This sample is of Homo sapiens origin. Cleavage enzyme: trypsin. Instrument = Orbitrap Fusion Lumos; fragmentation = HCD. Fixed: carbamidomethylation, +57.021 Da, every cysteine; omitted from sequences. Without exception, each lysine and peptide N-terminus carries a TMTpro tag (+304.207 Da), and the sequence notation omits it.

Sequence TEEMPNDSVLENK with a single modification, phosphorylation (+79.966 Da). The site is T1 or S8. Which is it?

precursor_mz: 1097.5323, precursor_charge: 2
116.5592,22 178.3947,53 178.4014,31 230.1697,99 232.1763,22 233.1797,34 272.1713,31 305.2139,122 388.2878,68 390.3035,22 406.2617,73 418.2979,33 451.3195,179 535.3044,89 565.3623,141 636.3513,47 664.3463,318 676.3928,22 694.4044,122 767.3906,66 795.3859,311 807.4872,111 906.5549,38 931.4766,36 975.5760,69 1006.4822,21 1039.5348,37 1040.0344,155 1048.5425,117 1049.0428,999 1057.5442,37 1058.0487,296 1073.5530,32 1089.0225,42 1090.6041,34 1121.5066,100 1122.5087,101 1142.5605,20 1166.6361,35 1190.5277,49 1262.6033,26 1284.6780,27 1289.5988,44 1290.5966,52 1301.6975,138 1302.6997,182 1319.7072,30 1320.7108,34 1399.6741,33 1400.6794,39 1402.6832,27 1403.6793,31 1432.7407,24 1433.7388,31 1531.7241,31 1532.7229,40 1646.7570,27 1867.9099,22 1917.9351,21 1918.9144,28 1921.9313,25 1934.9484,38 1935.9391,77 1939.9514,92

Judged by b3 at 664.3463, b4 at 795.3859 and b7 at 1121.5066, the fit is to S8 and not to T1. Modified at S8: TEEMPNDS(+79.97)VLENK.

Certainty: very strong
Assignments: cleaved tag = 305.2139, b1 = 406.2617, y1 = 451.3195, b2 = 535.3044, y2 = 565.3623, a3 = 636.3513, b3 = 664.3463, y3-H2O = 676.3928, y3 = 694.4044, a4 = 767.3906, b4 = 795.3859, y4 = 807.4872, y5 = 906.5549, y6-H3PO4 = 975.5760, b6 = 1006.4822, precursor-H3PO4++ = 1048.5425, y6 = 1073.5530, precursor-NH3++ = 1089.0225, y7-H3PO4 = 1090.6041, b7 = 1121.5066, b7 13C = 1122.5087, b8-H3PO4 = 1190.5277, b9-H3PO4 = 1289.5988, b9-H3PO4 13C = 1290.5966, y9-H3PO4 = 1301.6975, y9-H3PO4 13C = 1302.6997, y9 = 1399.6741, y9 13C = 1400.6794, b10-H3PO4 = 1402.6832, b10-H3PO4 13C = 1403.6793, y10-H3PO4 = 1432.7407, y10-H3PO4 13C = 1433.7388, b11-H3PO4 = 1531.7241, b11-H3PO4 13C = 1532.7229